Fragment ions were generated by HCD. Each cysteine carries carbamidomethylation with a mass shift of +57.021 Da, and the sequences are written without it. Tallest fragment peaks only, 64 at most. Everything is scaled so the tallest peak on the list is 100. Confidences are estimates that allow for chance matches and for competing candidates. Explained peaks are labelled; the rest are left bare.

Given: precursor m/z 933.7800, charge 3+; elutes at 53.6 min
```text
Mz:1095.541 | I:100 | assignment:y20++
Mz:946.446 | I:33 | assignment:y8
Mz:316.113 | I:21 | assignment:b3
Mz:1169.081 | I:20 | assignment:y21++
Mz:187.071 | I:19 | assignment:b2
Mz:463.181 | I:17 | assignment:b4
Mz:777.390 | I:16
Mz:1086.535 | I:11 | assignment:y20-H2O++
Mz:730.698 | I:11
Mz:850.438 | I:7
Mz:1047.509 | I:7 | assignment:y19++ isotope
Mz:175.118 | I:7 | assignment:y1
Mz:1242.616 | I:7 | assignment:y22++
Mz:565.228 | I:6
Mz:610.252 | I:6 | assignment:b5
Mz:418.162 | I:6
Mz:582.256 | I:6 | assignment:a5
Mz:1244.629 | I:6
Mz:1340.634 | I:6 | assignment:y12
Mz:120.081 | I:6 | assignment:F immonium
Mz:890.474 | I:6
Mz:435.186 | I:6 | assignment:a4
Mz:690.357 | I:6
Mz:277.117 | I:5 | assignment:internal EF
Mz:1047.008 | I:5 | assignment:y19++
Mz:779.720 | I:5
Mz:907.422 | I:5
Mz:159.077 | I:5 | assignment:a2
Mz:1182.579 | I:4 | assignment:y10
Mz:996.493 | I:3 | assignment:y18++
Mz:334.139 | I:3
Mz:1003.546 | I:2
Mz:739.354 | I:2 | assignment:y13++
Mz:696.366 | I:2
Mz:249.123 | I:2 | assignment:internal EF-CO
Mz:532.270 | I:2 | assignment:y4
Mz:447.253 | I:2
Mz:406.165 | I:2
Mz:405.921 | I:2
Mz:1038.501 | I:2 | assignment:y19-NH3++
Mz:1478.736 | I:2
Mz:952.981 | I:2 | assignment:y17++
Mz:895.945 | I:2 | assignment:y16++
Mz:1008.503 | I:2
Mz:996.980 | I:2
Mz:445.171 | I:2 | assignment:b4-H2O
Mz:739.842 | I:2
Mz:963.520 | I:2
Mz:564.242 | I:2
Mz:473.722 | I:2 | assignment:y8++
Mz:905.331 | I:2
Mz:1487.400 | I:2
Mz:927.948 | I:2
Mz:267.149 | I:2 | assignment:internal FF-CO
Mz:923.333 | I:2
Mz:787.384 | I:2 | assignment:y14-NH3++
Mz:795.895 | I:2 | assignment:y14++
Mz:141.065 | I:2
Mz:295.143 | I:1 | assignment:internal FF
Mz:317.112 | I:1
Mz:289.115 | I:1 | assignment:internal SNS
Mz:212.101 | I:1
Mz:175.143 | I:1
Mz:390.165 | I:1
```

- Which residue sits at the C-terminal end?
  R, arginine.

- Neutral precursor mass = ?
  With 1.00728 as the proton mass, (m/z − 1.00728) × 3 = 2798.318 Da.

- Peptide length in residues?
  Residues: 25.

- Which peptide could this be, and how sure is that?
  GEEFFPTSNSLLHGTHVPSTEEIDR - 0.99

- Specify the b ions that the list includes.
  b2, b3, b4 and b5.